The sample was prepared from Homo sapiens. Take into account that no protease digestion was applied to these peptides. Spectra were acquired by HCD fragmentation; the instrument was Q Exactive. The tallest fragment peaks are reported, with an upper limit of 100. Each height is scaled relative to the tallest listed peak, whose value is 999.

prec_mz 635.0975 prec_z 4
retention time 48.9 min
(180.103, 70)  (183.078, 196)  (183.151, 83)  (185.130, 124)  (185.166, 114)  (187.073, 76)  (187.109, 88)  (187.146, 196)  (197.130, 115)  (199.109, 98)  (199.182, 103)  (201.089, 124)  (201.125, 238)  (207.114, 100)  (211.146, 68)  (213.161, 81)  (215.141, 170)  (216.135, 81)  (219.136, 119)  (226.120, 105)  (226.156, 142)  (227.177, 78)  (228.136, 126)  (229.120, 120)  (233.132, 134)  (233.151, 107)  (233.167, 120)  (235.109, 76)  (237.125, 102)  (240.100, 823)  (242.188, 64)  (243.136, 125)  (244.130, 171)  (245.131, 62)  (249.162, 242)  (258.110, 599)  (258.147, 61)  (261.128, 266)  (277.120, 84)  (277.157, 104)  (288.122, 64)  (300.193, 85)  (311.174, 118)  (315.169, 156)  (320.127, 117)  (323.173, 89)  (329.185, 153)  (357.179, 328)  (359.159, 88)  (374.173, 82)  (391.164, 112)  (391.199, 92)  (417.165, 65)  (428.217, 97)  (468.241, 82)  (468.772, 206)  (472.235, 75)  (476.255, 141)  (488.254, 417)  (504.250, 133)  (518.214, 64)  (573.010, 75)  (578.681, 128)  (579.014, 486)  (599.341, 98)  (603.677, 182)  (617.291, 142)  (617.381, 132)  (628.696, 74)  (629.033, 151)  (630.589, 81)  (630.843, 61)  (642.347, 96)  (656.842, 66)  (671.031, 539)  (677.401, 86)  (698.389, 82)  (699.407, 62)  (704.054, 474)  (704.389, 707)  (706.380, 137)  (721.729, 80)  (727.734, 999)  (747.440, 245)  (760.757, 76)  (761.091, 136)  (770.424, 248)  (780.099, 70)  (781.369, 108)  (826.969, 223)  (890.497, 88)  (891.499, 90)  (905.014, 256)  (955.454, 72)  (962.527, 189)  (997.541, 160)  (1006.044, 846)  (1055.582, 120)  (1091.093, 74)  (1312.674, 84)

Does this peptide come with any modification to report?
Yes. To be listed: acetylation on the N-terminus.

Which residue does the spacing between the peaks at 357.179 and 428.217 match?
The two peaks differ by 71.038; this matches alanine (A), residue mass 71.037.

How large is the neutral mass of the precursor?
2536.361 Da. Working: subtract the proton mass 1.00728 from the m/z, then multiply by 4.

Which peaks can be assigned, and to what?
183.078 b(2)-H2O, 185.166 internal VI-CO, 187.109 internal VS, 201.089 b(2), 213.161 internal VI, 216.135 internal KS, 226.120 internal SGV-H2O, 228.136 internal GVA, 240.100 b(3)-H2O, 242.188 internal IK, 244.130 internal SGV, 258.110 b(3), 258.147 internal AVS, 315.169 internal SGVA, 329.185 a(4), 357.179 b(4), 359.159 internal VSDG, 428.217 b(5), 468.772 y(8)++, 603.677 y(16)+++, 630.589 precursor-H2O++++, 630.843 precursor-NH3++++, 656.842 y(11)++, 671.031 y(18)+++, 677.401 y(6), 704.054 y(19)+++, 704.389 y(19)+++ iso1, 706.380 y(12)++, 727.734 y(20)+++, 760.757 y(21)+++, 761.091 y(21)+++ iso1, 770.424 y(13)++, 826.969 y(14)++, 905.014 y(16)++, 962.527 y(17)++, 1006.044 y(18)++, 1055.582 y(19)++, 1091.093 y(20)++, 1312.674 y(11)

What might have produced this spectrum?
* [Acetyl]-ASGVAVSDGVIKVFNDMKVRKSST - 99%

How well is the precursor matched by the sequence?
Against the calculated m/z of 635.0903, the error is +11.4 ppm.

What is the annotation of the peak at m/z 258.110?
The signal at m/z 258.110 is annotated b(3): the first 3 residues (ASG), charge 1+.